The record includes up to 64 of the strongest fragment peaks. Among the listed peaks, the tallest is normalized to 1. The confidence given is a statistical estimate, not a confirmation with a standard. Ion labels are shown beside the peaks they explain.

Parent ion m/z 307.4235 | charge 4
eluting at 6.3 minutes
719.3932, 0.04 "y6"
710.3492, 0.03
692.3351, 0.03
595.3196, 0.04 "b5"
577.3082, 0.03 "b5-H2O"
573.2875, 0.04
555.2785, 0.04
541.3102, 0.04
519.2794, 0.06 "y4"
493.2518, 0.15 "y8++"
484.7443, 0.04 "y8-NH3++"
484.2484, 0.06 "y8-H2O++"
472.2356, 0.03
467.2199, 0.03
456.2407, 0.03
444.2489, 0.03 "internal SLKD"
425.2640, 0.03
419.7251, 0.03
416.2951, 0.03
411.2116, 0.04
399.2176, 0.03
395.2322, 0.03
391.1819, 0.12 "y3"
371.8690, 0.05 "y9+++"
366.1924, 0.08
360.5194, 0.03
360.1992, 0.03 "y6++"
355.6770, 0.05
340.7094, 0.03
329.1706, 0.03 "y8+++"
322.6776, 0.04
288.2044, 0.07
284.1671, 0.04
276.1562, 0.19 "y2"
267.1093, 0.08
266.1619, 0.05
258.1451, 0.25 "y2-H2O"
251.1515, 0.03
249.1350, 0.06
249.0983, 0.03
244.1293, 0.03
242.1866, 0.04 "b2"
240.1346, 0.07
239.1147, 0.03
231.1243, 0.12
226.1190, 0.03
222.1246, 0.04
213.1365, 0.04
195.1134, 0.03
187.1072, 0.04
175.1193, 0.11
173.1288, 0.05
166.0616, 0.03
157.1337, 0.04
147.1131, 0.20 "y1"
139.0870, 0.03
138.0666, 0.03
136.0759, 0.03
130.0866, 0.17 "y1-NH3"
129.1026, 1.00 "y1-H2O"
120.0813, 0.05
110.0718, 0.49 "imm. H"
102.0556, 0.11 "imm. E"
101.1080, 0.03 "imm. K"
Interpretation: LKHESLKDEK [99%]
Modifications: none
Molecular formula: C53H91N15O18
Precursor mass error: -1.4 ppm
Intensity explained: 63%
Organism: Homo sapiens
Stretches of unproven order: H3-E4

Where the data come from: The sample comes from Homo sapiens. Conditions of this sample: material: ejaculated spermatozoa. Cleaved with trypsin. Which fragmentation method? HCD.